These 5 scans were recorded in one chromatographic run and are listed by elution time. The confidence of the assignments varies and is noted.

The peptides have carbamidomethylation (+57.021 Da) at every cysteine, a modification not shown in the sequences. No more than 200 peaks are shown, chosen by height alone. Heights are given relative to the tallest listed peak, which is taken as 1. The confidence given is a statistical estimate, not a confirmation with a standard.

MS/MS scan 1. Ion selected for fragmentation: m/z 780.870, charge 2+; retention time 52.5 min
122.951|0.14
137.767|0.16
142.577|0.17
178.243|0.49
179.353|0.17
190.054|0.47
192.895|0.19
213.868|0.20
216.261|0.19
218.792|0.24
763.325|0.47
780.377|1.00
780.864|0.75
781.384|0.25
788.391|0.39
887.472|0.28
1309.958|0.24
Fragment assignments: y8+ = 788.39 | y9+ +V = 887.47 | b1+ +[Acetyl]-M[Oxidation] = 190.05
Shortlist: {"[Acetyl]-M[Oxidation]IQNEVSATHGSTK": "uncertain, 60%", "anything else": "uncertain, 40%"}

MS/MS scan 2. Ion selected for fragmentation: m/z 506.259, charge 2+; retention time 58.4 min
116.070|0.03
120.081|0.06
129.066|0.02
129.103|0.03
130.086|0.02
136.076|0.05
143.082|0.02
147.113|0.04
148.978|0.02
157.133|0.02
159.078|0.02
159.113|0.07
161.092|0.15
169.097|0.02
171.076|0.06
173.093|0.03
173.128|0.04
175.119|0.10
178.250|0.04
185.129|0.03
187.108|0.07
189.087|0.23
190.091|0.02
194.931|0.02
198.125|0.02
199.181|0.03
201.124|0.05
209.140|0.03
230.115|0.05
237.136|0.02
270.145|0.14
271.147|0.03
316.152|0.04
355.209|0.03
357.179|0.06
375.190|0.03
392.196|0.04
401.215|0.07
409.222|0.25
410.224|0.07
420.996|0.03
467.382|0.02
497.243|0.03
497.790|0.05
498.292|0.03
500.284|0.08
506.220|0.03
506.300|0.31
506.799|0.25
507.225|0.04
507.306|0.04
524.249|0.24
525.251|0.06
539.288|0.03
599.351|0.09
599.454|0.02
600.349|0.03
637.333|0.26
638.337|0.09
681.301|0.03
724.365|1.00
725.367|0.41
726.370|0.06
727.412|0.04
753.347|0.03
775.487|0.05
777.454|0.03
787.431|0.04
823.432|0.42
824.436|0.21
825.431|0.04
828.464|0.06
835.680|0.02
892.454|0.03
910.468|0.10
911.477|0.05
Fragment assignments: y1+ +R = 175.12 | y3+ +YA = 409.22 | y4+ +D = 524.25 | y5+ +I = 637.33 | y6+ +S = 724.37 | y7+ +V = 823.43 | y8+ +S = 910.47 | b2+ +TS = 189.09 | b4+ +VS = 375.19 | y3-NH3+ = 392.20 | y8-H2O+ = 892.45 | b2-H2O+ = 171.08 | b3-H2O+ = 270.15 | b4-H2O+ = 357.18 | a2+ = 161.09 | int(SV-CO) = 159.11 | int(SV-H2O) = 169.10 | int(SI-CO) = 173.13 | int(SV) = 187.11 | int(SI) = 201.12 | int(SID) = 316.15 | Imm-Y = 136.08 | b2+ iso1 = 190.09 | b3-H2O+ iso1 = 271.15 | y3+ iso1 = 410.22 | y4+ iso1 = 525.25 | y5+ iso1 = 638.34 | y6+ iso1 = 725.37 | y6+ iso2 = 726.37 | y7+ iso1 = 824.44 | y8+ iso1 = 911.48
Shortlist: {"TSVSIDYAR": "secure, 99%"}
Molecular formula: C43H70N12O16 | Backbone bonds with an ion: 7 of 8 | Protein: Basement membrane proteoglycan (unc-52, Q06561) | Location: 738-746 | Protein's organism: Caenorhabditis elegans | Order not shown by the fragments: Y7-A8

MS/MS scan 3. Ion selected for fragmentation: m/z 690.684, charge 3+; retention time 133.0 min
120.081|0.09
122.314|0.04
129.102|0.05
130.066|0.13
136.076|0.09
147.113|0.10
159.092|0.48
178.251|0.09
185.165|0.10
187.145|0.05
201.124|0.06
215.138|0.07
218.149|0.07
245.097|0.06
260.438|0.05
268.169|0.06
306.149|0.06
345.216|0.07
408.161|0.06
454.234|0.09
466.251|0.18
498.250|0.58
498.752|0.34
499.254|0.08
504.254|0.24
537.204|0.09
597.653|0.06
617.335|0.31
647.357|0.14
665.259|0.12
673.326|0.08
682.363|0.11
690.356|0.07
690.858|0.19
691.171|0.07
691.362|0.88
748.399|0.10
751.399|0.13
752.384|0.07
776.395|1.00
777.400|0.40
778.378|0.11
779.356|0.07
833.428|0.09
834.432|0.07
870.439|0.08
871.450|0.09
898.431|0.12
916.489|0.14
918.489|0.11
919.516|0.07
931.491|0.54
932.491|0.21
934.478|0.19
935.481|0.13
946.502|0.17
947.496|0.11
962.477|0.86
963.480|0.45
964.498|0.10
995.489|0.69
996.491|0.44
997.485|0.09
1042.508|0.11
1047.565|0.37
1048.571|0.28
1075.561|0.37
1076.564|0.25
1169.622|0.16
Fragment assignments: y1+ +K = 147.11 | y2+ +A = 218.15 | y6+ = 751.40 | y7+ +M[Oxidation] = 898.43 | y8+ +P = 995.49 | y8++ = 498.25 | b5+ = 647.36 | b6+ +E = 776.40 | b7+ +W = 962.48 | b8+ +L = 1075.56 | y1-H2O+ = 129.10 | y2-NH3+ = 201.12 | y7-CH4SO+ = 834.43 | y8-CH4SO+ = 931.49 | y8-CH4SO++ = 466.25 | a6+ = 748.40 | a7+ = 934.48 | a8+ = 1047.57 | int(LT-CO) = 187.15 | int(LT) = 215.14 | int(PM[Oxidation]) = 245.10 | int(PM[Oxidation]Y) = 408.16 | int(PM[Oxidation]YE) = 537.20 | int(PM[Oxidation]YEQ) = 665.26 | Imm-F = 120.08 | Imm-Y = 136.08 | Imm-W = 159.09 | y8++ iso1 = 498.75 | y8++ iso2 = 499.25 | b6+ iso1 = 777.40 | y8-CH4SO+ iso1 = 932.49 | a7+ iso1 = 935.48 | b7+ iso1 = 963.48 | y8+ iso1 = 996.49 | y8+ iso2 = 997.49 | a8+ iso1 = 1048.57 | b8+ iso1 = 1076.56
Shortlist: {"RLTFEEWLPM[Oxidation]YEQLAK": "secure, 99%"}
Molecular formula: C96H144N22O27S | Backbone bonds with an ion: 8 of 15 | Protein: Myosin, essential light chain (mlc-3, P53014) | Location: 60-75 | Protein's organism: Caenorhabditis elegans | Order not shown by the fragments: R1-E5, Y11-L14

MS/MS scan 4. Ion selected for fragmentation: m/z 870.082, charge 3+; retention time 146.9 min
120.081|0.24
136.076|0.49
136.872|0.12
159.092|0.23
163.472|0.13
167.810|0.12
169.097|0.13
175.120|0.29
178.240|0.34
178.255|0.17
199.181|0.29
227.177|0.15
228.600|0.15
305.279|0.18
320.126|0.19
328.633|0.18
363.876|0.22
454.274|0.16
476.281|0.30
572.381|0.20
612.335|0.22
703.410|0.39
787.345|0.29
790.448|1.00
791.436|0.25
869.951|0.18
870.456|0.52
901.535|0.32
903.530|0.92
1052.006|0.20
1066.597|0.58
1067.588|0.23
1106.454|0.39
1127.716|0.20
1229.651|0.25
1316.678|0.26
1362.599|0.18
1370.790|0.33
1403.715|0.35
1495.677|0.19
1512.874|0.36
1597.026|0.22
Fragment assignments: y1+ +R = 175.12 | y4+ +TTV = 476.28 | y6+ +NL = 703.41 | y7+ +S = 790.45 | y8+ +L = 903.53 | y9+ +Y = 1066.60 | y10+ +Y = 1229.65 | y11+ +S = 1316.68 | y12+ +S = 1403.72 | b8+ = 787.35 | b11+ +FGD = 1106.45 | int(PA) = 169.10 | int(FGD) = 320.13 | Imm-F = 120.08 | Imm-Y = 136.08 | Imm-W = 159.09
Shortlist: {"WGNSSSPAFGDVSSYYLSNLTTVR": "probable, 90%"}
Molecular formula: C116H170N30O39 | Backbone bonds with an ion: 11 of 23 | Protein: Probable methylenetetrahydrofolate reductase (NADPH) (mthf-1, Q17693) | Location: 403-426 | Protein's organism: Caenorhabditis elegans | Order not shown by the fragments: W1-A8, F9-D11, N19-L20, T21-V23

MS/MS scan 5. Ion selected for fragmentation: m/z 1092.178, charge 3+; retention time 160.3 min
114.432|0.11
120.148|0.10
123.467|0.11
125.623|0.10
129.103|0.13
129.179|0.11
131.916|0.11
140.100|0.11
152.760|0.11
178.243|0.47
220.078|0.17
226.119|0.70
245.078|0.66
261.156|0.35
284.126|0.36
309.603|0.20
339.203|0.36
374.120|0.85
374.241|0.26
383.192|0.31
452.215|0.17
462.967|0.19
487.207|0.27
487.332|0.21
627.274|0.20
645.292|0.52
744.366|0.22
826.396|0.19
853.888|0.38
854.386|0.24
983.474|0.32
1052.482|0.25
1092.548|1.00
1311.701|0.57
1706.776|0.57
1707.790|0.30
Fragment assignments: y2+ +NK = 261.16 | y3+ +L = 374.24 | y4+ +L = 487.33 | y15+ = 1706.78 | y15++ = 853.89 | b2+ +DE = 245.08 | b3+ +E = 374.12 | b4+ +I = 487.21 | y1-H2O+ = 129.10 | int(PDA) = 284.13 | int(IPQ) = 339.20 | int(PDAV) = 383.19 | int(PDAVFD) = 645.29 | y15++ iso1 = 854.39 | y15+ iso1 = 1707.79
Shortlist: {"DEEIPQIPDAVFDVPTGAECDDM[Oxidation]NLLLNK": "probable, 90%"}
Molecular formula: C140H220N34O52S2 | Backbone bonds with an ion: 7 of 28 | Protein: Ribosome biogenesis protein WDR12 homolog (wdr-12, P91343) | Location: 29-57 | Protein's organism: Caenorhabditis elegans | Order not shown by the fragments: D1-E2, P5-V14, P15-L25, N28-K29

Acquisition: The biological source of the sample is Caenorhabditis elegans. Sample conditions: material: whole body; genotype: wild type; treatment: Escherichia coli OP50 (control); time: 12 h post L4 (young adult); medium: peptone-free medium plates. For digestion, trypsin was used. Spectra from Orbitrap Fusion Lumos, fragmentation method HCD.